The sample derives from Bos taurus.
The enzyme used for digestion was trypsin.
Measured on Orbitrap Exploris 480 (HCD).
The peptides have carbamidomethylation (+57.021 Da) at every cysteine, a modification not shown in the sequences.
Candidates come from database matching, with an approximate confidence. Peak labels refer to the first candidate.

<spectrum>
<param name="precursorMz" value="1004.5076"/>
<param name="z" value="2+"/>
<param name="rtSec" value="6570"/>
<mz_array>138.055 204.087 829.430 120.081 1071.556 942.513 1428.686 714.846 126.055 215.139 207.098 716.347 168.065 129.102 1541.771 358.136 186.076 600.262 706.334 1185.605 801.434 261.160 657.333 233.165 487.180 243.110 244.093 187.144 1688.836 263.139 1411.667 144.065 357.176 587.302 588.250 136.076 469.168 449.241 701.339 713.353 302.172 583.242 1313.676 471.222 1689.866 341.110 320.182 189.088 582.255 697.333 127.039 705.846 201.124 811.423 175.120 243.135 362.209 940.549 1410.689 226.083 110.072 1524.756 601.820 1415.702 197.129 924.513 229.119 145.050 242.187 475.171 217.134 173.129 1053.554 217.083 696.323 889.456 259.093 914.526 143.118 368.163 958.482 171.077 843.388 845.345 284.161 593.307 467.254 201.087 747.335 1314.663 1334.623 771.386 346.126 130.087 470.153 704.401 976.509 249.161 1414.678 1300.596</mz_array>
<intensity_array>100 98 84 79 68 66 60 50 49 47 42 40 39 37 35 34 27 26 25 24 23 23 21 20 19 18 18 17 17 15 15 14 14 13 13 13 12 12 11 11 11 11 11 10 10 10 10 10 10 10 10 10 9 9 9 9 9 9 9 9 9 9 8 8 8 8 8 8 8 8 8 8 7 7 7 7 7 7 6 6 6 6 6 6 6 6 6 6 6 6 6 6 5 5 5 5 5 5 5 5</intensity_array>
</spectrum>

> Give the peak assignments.
- 120.08: immonium F
- 173.13: internal LS-CO
- 187.14: internal LT-CO
- 189.09: y2-H2O
- 197.13: internal LT-H2O
- 201.12: internal LS
- 207.10: y2
- 215.14: internal LT
- 217.08: internal SE
- 226.08: internal EN-H2O
- 229.12: internal DL
- 233.17: internal LF-CO
- 242.19: b2
- 243.11: internal NQ
- 243.14: internal EI
- 244.09: internal EN
- 259.09: internal EE
- 261.16: internal LF
- 302.17: y3-H2O
- 320.18: y3
- 346.13: internal SEE
- 357.18: internal LEN
- 358.14: internal NQD
- 362.21: internal FLT
- 449.24: y4-H2O
- 467.25: y4
- 471.22: internal NQDL
- 487.18: internal ENQD
- 587.30: b5
- 593.31: b10++
- 657.33: b11++
- 705.85: b12-H2O++
- 706.33: b12-NH3++
- 714.85: b12++
- 716.35: b6
- 771.39: b13++
- 801.43: a7
- 811.42: b7-H2O
- 829.43: b7
- 924.51: b8-H2O
- 942.51: b8
- 1053.55: b9-H2O
- 1071.56: b9
- 1185.61: b10
- 1410.69: b12-H2O
- 1411.67: b12-NH3
- 1428.69: b12
- 1524.76: b13-NH3
- 1541.77: b13
- 1688.84: b14

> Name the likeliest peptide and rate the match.
#1 KLSEEEILENQDLFLTS: 0.99